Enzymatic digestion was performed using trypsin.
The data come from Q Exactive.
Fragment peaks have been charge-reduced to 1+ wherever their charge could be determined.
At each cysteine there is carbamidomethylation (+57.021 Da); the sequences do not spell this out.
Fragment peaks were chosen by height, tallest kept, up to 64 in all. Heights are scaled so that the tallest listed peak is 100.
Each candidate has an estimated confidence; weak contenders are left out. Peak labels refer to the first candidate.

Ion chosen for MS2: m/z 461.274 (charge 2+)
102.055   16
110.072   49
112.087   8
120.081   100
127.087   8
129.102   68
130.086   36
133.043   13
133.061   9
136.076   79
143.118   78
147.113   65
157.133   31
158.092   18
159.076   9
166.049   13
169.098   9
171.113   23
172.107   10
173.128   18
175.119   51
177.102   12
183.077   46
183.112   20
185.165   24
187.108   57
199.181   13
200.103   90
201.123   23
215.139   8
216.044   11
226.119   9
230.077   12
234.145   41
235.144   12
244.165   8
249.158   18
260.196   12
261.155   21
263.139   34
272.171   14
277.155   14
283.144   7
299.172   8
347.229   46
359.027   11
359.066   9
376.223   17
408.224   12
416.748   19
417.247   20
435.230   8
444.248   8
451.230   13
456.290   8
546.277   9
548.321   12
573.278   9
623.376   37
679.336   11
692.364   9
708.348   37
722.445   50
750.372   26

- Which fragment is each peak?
  m/z 147.113: y1 +K
m/z 234.145: y2 +S
m/z 347.229: y3 +L
m/z 623.376: y5 +YI
m/z 722.445: y6 +V
m/z 200.103: b2 +AQ
m/z 299.172: b3 +V
m/z 129.102: y1-H2O
m/z 130.086: y1-NH3
m/z 416.748: y7-H2O(2+)
m/z 183.077: b2-NH3
m/z 172.107: a2
m/z 376.223: internal VYI
m/z 136.076: Imm-Y
m/z 417.247: y7-H2O(2+) M+1

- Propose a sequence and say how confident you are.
  AQVYILSK
How sure: high

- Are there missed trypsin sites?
  Zero missed sites.